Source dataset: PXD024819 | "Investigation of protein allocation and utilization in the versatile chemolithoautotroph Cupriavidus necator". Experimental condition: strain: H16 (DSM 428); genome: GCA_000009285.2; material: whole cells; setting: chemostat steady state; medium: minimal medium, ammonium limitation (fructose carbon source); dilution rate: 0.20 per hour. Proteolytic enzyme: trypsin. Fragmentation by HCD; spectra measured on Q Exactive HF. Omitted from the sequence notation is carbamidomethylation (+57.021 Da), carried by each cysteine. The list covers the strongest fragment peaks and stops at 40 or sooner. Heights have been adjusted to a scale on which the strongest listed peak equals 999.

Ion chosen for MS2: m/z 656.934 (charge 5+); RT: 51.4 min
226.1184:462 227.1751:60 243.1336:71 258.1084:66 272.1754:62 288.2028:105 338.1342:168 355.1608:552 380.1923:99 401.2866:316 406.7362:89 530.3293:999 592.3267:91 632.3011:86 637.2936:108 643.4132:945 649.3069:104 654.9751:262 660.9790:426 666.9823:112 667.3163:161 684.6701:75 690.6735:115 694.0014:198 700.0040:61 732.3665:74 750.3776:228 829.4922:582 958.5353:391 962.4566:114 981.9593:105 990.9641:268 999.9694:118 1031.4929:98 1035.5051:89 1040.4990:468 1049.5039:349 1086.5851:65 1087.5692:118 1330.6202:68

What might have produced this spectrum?
EIHEQIPDTHLVMHGSSSVPQEWLEIIR
Confidence: confident

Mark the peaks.
* 226.1184 = internal-PQ
* 227.1751 = internal-II
* 243.1336 = b2
* 258.1084 = internal-EQ
* 288.2028 = y2
* 355.1608 = internal-PQE
* 380.1923 = b3
* 401.2866 = y3
* 406.7362 = y6-NH3(2+)
* 530.3293 = y4
* 592.3267 = y9(2+)
* 637.2936 = b5
* 643.4132 = y5
* 666.9823 = b18(3+)
* 667.3163 = b18(3+)+i
* 700.0040 = b19(3+)
* 750.3776 = b6
* 829.4922 = y6
* 958.5353 = y7
* 962.4566 = b8
* 990.9641 = b18-H2O(2+)
* 999.9694 = b18(2+)
* 1040.4990 = b19-H2O(2+)
* 1049.5039 = b19(2+)
* 1086.5851 = y8